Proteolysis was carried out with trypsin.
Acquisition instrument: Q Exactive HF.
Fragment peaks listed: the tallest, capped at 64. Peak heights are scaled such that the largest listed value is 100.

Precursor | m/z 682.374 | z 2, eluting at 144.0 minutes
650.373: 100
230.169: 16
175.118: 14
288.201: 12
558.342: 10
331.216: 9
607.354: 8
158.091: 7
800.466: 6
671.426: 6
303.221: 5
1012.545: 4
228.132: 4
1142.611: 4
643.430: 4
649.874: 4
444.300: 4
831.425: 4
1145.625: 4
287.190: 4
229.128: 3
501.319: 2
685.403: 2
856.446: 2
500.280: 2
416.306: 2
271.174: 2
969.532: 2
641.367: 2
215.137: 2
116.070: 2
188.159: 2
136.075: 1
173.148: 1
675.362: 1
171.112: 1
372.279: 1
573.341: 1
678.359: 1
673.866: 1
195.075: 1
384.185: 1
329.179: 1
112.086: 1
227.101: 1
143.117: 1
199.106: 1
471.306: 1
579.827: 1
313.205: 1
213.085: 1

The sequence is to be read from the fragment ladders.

At charge 2+, a precursor m/z of 682.374 gives a neutral mass of 1362.733 Da.

b series, reading in from the N-terminus, initial value a proton (1.007):
b1 331.216: +330.209 = T with the terminal +229.16
b2 444.300: +113.084 = L/I
b3 501.319: +57.019 = G
b4 558.342: +57.023 = G
b5 671.426: +113.084 = L/I
b6 800.466: +129.040 = E
MH+ - H2O - last b ion: 545.26 = residues not identified by this step

Putting the steps together: [+229.1629]-TLGGLE<gap 545.26>. This is not a full sequence. L = Leu or Ile.

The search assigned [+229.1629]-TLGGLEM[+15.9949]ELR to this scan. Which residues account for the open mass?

545.26 = M[+15.9949]ELR (calculated 545.263)
Calculated mass 1362.738 Da; observed 1362.733 Da.

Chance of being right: 99%
Explained peaks:
112.086 imm(R-NH3)
158.091 y1-NH3
175.118 y1
228.132 internal-LGG
230.169 cleaved tag
271.174 y2-NH3
288.201 y2
303.221 a1
331.216 b1
416.306 a2
444.300 b2
500.280 y4-CH4SO
501.319 b3
558.342 b4
643.430 a5
650.373 p-CH4SO^2
671.426 b5
800.466 b6
856.446 y8-CH4SO
969.532 y9-CH4SO
1012.545 b8-CH4SO